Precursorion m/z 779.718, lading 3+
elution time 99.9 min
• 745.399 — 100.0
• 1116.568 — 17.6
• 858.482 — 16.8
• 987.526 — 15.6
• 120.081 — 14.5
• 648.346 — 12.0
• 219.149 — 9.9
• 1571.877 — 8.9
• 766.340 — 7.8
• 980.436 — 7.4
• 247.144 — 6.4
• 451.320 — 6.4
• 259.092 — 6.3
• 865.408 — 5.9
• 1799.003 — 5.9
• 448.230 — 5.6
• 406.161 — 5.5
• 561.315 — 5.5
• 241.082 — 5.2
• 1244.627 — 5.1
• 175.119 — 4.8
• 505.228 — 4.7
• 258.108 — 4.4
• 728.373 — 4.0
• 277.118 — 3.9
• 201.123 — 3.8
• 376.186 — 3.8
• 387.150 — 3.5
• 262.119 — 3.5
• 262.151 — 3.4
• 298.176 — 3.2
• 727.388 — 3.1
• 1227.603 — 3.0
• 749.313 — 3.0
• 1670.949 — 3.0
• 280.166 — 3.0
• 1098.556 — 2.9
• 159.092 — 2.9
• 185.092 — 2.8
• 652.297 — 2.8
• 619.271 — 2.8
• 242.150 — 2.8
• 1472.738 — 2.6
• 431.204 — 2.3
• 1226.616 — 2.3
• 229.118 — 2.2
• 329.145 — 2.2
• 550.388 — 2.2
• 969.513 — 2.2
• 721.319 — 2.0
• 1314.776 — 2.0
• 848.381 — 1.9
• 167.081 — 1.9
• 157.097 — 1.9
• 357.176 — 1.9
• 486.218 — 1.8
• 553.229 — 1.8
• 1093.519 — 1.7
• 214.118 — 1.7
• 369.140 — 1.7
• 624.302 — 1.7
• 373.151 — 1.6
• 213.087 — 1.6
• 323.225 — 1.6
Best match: VFEEFNVDLQEELPSLWSR, probability 0.99
Chemical formula: C107H157N25O34
Theoretical neutral mass: 2336.1325 Da
Bonds covered: 17 of 18
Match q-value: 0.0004
Source protein: Amphiphysin (Amph, O08838)
Residues: 179-197
Taxon: Rattus norvegicus
Measured neutral mass: 2336.132 Da
Labelled peaks:
  120.08 immonium F
  157.10 int. PS-CO
  159.09 immonium W
  167.08 int. PS-H2O
  175.12 y1
  185.09 int. PS
  201.12 int. SL
  214.12 int. NV
  219.15 a2
  229.12 int. DL
  241.08 int. EE-H2O
  242.15 int. LQ
  247.14 b2
  258.11 int. QE
  259.09 int. EE
  262.12 int. FN
  262.15 y2
  277.12 int. FE
  280.17 int. LPS-H2O
  298.18 int. LPS
  329.15 int. NVD
  357.18 int. DLQ
  369.14 int. QEE-H2O
  376.19 b3
  387.15 int. QEE
  406.16 int. FEE
  431.20 y3-NH3
  448.23 y3
  486.22 int. DLQE
  505.23 b4
  553.23 int. FEEF
  561.32 y4
  624.30 a5
  648.35 y5
  652.30 b5
  727.39 y6-H2O
  728.37 y6-NH3
  745.40 y6
  749.31 b6-NH3
  766.34 b6
  848.38 b7-NH3
  858.48 y7
  865.41 b7
  969.51 y8-H2O
  980.44 b8
  987.53 y8
  1093.52 b9
  1098.56 y9-H2O
  1116.57 y9
  1226.62 y10-H2O
  1227.60 y10-NH3
  1244.63 y10
  1472.74 y12

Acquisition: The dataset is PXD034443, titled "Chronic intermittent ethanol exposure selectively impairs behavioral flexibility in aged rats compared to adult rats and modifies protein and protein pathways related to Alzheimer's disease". Organism of origin: Rattus norvegicus. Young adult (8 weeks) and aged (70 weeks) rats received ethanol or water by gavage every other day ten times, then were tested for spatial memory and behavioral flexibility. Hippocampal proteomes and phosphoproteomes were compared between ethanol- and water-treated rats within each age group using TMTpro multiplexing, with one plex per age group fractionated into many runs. Recorded for this sample: material: hippocampus; time: young adult (8 weeks old at start); tmt mix: ethanol gavage and water gavage rats; fraction: 18. Proteins were proteolysed with trypsin. MS/MS acquired on Q Exactive HF.